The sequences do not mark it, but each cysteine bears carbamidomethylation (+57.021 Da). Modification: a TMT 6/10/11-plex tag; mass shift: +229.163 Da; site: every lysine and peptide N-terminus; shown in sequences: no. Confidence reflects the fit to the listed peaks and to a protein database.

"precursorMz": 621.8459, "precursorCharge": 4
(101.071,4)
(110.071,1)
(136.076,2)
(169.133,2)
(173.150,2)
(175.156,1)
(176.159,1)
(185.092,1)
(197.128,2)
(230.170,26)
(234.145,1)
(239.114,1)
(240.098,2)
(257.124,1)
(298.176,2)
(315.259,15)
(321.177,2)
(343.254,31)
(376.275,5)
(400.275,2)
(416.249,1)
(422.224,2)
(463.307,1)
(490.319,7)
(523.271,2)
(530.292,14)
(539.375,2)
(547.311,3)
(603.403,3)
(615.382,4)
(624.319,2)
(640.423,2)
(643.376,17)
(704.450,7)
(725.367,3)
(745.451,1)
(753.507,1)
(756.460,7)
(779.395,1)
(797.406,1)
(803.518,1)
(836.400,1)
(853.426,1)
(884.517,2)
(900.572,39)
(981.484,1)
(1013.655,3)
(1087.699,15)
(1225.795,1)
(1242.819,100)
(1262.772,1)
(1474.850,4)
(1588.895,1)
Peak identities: 376.275 (y1), 463.307 (y2), 1262.772 (y7), 1474.850 (y9), 1588.895 (y10), 400.275 (b2), 547.311 (b3), 797.406 (b5), 779.395 (b5-H2O), 136.076 (Y immonium), 230.170 (whole tag)
Shortlist:
- GLM(ox)YSVNPN(deam)KVDDLSK, more likely than not, 80%
Observed mass: 2483.354 Da

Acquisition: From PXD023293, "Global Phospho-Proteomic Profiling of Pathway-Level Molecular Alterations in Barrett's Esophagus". Sample: Homo sapiens. The sample: material: esophageal biopsy; multiplexed: Barrett's esophagus, paired adjacent normal and non-Barrett's control biopsies. Enzymatic digestion was performed using trypsin. Measurements were performed with Q Exactive HF-X as the instrument. Fragment m/z values are singly charged equivalents where a charge could be assigned, and as recorded otherwise.